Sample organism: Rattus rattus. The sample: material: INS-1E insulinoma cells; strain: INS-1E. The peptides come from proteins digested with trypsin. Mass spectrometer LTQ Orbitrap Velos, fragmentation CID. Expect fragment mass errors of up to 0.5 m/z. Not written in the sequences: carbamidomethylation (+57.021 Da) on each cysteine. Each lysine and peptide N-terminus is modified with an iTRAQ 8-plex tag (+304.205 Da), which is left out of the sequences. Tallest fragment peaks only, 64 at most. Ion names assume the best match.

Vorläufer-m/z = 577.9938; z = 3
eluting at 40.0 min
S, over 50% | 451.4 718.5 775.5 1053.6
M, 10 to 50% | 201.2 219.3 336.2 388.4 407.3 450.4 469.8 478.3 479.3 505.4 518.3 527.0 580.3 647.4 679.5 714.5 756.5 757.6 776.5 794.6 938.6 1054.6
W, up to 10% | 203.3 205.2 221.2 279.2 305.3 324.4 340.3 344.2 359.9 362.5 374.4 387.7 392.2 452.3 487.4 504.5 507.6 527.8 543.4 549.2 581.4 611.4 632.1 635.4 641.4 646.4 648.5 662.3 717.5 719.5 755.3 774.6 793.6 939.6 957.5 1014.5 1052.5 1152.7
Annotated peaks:
451.4,y1+ +K
580.3,y2+ +E
679.5,y3+ +V
340.3,y3++
794.6,y4+ +D
957.5,y5+ +Y
479.3,y5++
1014.5,y6+ +G
507.6,y6++
543.4,y7++ +A
392.2,b1+ +S
505.4,b2+ +L
647.4,b4+ +AA
718.5,b5+ +A
359.9,b5++
775.5,b6+ +G
388.4,b6++
938.6,b7+ +Y
469.8,b7++
1053.6,b8+ +D
1152.7,b9+ +V
641.4,b10++ +E
487.4,b2-H2O+
518.3,b8-H2O++
452.3,y1+ isotope
581.4,y2+ isotope
648.5,b4+ isotope
719.5,b5+ isotope
1054.6,b8+ isotope
Best hit: SLAAAGYDVEK (confident)
Mods: only the fixed ones
Formula: C63[13C]14H126N18[15N]2O24
Monoisotopic mass: 1730.9664 Da
Intensity explained: 64%
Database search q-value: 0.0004
Stretches of unproven order: none